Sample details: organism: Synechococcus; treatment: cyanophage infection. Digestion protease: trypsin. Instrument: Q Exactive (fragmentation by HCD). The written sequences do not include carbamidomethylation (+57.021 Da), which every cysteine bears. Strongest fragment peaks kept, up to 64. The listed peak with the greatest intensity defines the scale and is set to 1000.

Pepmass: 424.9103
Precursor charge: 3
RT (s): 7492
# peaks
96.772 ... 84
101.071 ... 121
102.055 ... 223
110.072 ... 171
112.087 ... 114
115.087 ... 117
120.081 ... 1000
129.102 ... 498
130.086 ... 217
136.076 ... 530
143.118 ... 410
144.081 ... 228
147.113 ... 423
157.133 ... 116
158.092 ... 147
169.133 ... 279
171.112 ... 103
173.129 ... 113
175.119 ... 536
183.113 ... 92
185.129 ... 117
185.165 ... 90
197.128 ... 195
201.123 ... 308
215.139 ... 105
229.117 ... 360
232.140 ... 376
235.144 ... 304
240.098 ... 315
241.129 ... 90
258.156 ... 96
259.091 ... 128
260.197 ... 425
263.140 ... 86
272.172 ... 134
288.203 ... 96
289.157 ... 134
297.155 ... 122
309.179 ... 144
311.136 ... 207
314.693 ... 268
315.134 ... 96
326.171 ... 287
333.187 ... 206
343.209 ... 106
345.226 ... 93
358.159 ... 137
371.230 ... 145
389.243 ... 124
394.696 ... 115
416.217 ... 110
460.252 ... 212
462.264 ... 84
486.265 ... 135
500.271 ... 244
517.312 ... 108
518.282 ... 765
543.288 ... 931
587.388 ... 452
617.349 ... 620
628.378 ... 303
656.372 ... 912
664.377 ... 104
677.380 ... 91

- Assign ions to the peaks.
  y1 +K at 147.113 | y2 +L at 260.197 | y3 +E at 389.243 | y4 +E at 518.282 | y5 +V at 617.349 | y5 2+ at 309.179 | b2 +TR at 258.156 | b4 +VE at 486.265 | b5 +G at 543.288 | b6 +L at 656.372 | y1-H2O at 129.102 | y1-NH3 at 130.086 | y3-H2O at 371.230 | y4-H2O at 500.271 | b2-NH3 at 241.129 | b5-H2O 2+ at 263.140 | a6 at 628.378 | VEE internal at 358.159 | imm E at 102.055 | imm R-NH3 at 112.087

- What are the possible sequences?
  TRVEGLVEELK (99%)

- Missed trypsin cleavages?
  1, on the C-terminal side of R2.

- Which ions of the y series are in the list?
  y1, y2, y3, y4 and y5.

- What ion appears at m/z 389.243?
  Peak m/z 389.243 -> y3: the last 3 residues (ELK), charge 1+.